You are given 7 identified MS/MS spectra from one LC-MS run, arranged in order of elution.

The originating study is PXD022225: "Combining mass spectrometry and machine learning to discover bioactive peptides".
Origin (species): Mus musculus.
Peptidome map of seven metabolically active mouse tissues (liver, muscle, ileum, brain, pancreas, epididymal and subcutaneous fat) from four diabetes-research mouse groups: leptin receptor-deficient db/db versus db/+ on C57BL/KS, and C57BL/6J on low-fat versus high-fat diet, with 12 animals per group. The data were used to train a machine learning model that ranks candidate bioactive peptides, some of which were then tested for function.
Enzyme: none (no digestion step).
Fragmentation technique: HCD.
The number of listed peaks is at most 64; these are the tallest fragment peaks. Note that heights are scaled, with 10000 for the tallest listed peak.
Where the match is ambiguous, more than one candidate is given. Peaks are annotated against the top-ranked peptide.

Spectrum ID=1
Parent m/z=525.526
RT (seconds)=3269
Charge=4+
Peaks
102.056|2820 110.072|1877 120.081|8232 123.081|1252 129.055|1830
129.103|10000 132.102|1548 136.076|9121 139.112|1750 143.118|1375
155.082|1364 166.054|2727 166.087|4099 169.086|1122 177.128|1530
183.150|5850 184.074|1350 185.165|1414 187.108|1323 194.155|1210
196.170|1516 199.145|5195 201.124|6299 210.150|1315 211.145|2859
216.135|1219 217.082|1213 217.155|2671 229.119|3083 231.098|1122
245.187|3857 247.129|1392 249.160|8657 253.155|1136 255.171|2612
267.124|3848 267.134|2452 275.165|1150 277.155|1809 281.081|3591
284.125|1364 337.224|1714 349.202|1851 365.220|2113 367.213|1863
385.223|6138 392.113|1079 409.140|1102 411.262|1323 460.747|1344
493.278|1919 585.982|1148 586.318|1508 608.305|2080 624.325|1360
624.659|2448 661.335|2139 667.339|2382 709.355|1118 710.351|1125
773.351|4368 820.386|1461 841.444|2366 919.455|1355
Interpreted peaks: 166.09 y1, 267.13 y2, 585.98 y15^3, 624.33 y16^3, 667.34 y17^3, 229.12 b2, 201.12 a2, 102.06 immonium E, 120.08 immonium F, 586.32 y15^3 iso1, 624.66 y16^3 iso1
Plausible peptides: {"VEDSKDVNVNFEKSKLTF": "90%"}

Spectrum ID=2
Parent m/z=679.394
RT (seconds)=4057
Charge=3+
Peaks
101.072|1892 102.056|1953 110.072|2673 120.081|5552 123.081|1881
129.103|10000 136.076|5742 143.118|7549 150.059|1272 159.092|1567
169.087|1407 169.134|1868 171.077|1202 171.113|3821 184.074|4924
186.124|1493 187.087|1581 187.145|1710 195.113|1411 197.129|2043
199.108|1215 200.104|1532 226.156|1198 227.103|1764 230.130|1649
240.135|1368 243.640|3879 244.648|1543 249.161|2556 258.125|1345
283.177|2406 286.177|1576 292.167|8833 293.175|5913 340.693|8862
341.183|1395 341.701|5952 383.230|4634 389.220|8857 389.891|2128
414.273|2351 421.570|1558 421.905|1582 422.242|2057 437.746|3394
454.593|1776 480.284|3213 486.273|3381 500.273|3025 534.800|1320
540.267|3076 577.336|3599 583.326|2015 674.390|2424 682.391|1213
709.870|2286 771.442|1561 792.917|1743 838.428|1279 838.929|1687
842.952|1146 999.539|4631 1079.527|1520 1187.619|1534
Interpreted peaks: 195.11 b2, 292.17 b3, 389.22 b4, 486.27 b5, 583.33 b6
Plausible peptides: {"PPPPPPPPPPAPRGRTPPTL": "85%"}

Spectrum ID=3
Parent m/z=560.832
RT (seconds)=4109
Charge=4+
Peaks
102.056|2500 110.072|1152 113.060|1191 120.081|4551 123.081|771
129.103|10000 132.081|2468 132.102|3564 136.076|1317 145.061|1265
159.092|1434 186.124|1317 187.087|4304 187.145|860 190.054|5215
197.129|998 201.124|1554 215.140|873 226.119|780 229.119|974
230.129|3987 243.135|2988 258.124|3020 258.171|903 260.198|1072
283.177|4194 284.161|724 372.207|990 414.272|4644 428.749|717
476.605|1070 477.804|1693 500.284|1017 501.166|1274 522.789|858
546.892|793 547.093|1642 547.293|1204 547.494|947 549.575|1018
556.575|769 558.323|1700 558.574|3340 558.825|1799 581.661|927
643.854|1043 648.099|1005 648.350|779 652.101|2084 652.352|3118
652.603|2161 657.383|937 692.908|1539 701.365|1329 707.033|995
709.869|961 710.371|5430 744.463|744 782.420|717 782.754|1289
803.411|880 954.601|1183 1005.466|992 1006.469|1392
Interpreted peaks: 132.10 y1, 744.46 y6, 954.60 y8, 477.80 y8^2, 692.91 y12^2, 145.06 b2, 500.28 b5, 372.21 b7^2, 428.75 b8^2, 522.79 b10^2, 643.85 b12^2, 229.12 y2-NH3, 556.58 p-NH3^4, 102.06 immonium E
Plausible peptides: {"SGNKIKDLSTIEPLKKLENL": "90%"}

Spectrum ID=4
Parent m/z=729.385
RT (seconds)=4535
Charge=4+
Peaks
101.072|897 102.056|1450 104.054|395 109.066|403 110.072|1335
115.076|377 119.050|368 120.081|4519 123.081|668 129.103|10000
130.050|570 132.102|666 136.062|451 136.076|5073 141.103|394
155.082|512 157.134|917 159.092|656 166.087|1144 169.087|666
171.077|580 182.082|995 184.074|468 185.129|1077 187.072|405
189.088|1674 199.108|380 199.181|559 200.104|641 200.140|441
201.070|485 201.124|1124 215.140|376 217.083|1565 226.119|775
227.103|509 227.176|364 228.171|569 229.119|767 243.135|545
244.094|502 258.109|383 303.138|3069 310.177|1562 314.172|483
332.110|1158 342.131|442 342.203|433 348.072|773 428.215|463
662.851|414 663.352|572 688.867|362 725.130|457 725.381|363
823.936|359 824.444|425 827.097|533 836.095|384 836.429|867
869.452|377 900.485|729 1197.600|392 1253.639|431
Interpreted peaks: 182.08 y1, 310.18 y2, 900.49 y15^2, 217.08 b2, 332.11 b3, 1253.64 b21^2, 836.10 b21^3, 663.35 y11-NH3^2, 189.09 a2, 725.13 p-NH3^4, 342.20 int(DLL), 102.06 immonium E, 110.07 immonium H, 120.08 immonium F, 136.08 immonium Y, 725.38 p-NH3^4 iso1, 836.43 b21^3 iso1
Plausible peptides: {"SEDLLKEHYTDLKDRPFFTGLVKY": "90%"}

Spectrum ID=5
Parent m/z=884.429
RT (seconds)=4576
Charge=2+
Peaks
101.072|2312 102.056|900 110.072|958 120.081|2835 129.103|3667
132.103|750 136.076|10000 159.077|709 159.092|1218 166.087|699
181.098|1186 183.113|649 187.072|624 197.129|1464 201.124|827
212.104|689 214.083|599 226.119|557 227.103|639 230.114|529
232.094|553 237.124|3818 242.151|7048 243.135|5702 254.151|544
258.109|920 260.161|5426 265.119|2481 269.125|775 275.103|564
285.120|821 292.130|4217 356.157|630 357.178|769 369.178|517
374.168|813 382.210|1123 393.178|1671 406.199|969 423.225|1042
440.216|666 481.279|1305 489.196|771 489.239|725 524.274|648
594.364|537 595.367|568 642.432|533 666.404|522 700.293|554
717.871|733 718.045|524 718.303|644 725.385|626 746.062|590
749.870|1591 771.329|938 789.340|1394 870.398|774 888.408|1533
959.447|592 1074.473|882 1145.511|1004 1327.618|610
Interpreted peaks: 132.10 y1, 260.16 y2, 423.23 y3, 524.27 y4, 232.09 b3, 374.17 b5, 489.20 b6, 718.30 b8, 789.34 b9, 888.41 b10, 959.45 b11, 1074.47 b12, 1145.51 b13, 242.15 y2-H2O, 243.14 y2-NH3, 406.20 y3-NH3, 214.08 b3-H2O, 285.12 b4-H2O, 356.16 b5-H2O, 700.29 b8-H2O, 771.33 b9-H2O, 870.40 b10-H2O, 1327.62 b15-H2O, 159.08 int(SA), 183.11 int(VT-H2O), 187.07 int(AD), 201.12 int(VT), 212.10 int(TQ-H2O), 230.11 int(TQ), 237.12 int(TY-CO), 258.11 int(AAD), 265.12 int(TY), 292.13 int(YQ), 357.18 int(AVAD), 393.18 int(TYQ), 101.07 immonium Q, 136.08 immonium Y
Plausible peptides: {"SGSAADTQAVADAVTYQL": "99%"}

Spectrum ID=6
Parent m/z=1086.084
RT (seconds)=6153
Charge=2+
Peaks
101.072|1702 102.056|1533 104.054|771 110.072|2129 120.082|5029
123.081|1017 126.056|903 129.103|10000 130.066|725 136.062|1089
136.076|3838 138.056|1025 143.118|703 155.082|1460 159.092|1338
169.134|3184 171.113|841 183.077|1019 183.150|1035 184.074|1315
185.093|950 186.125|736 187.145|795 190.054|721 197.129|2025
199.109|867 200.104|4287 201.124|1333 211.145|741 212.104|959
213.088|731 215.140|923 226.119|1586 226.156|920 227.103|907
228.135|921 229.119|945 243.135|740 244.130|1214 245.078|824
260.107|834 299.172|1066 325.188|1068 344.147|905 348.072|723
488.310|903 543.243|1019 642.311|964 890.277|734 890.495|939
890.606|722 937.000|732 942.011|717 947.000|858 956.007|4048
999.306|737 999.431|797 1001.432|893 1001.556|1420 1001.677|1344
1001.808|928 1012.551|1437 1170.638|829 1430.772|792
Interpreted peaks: 488.31 y4, 1430.77 y12, 937.00 y16^2, 200.10 b2, 299.17 b3, 543.24 b5, 642.31 b6, 956.01 b17^2, 1012.55 b18^2, 243.14 y2-H2O, 183.08 b2-NH3, 947.00 b17-H2O^2, 344.15 int(VDE), 101.07 immonium Q, 102.06 immonium E, 104.05 immonium M
Plausible peptides: {"AQVDEVVDIMRVNVDKVLE": "90%"}

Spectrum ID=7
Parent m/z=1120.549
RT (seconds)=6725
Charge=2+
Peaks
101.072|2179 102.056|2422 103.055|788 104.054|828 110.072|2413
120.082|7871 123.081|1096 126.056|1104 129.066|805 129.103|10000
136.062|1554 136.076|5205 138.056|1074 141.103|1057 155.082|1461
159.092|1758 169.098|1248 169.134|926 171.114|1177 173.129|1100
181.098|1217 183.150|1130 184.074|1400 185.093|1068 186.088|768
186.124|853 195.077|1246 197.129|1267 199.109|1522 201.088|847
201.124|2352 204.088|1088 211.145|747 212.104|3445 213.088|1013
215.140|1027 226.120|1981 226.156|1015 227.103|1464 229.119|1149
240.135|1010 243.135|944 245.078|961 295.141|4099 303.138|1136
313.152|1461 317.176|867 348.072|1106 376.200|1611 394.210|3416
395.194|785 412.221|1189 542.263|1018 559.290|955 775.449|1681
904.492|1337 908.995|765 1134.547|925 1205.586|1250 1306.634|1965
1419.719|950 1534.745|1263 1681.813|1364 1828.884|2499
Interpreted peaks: 775.45 y7, 904.49 y8, 1134.55 y10, 1205.59 y11, 1306.63 y12, 1419.72 y13, 1534.75 y14, 1681.81 y15, 1828.88 y16, 212.10 b2, 313.15 b3, 412.22 b4, 559.29 b5, 195.08 b2-NH3, 295.14 b3-H2O, 394.21 b4-H2O, 395.19 b4-NH3, 542.26 b5-NH3, 102.06 immonium E, 120.08 immonium F
Plausible peptides: {"NPTVFFDITADDEPLGRVSF": "90%"}